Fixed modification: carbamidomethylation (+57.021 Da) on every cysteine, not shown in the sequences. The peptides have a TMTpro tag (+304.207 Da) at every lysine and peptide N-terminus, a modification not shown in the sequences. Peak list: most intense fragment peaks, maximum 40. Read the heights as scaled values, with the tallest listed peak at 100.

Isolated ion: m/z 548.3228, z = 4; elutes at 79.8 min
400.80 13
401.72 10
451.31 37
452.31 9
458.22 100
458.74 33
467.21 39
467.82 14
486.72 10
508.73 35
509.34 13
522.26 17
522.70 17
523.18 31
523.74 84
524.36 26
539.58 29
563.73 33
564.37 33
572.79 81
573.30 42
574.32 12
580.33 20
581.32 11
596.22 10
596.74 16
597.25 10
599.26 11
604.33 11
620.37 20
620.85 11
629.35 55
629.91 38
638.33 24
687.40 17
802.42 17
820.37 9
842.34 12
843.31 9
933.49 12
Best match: ADLESLLQTPGGKPR
How sure: 99%
Modifications: only the fixed ones
Formula: C84[13C]14H166N22[15N]4O29
Monoisotopic mass: 2189.2665 Da
Mass error: -2.0 ppm
Intensity explained: 32%
Protein match: Condensin-2 complex subunit G2 (NCAPG2, Q86XI2)
Species: Homo sapiens
Stretches of unproven order: A1-L3, E4-S5, P10-R15
Annotated peaks: 508.73 y7^2, 572.79 y8^2 +Q, 629.35 y9^2 +L, 604.33 b3 +ADL, 820.37 b5 +ES, 933.49 b6 +L, 523.74 b7^2 +L, 638.33 b9^2 +QT, 802.42 b5-H2O

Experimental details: The material is from Homo sapiens. Recorded for this sample: strain: Ramos; material: cells; extract: streptavidin enrichment of probe-labelled proteins (protein-directed ABPP); method: TMT multiplex, MS3, Orbitrap; multiplexed conditions: DMSO or competitors FWG-1A, FWG-1B, FWG-2A, FWG-2B (50 µM, 3 h) followed by alkyne probes FWG-3A, FWG-3B, FWG-4A, FWG-4B (10 µM, 1 h); fraction: 09. Protein cleavage by trypsin. These are CID spectra. Fragment masses are of low resolution, good to about 0.5 m/z.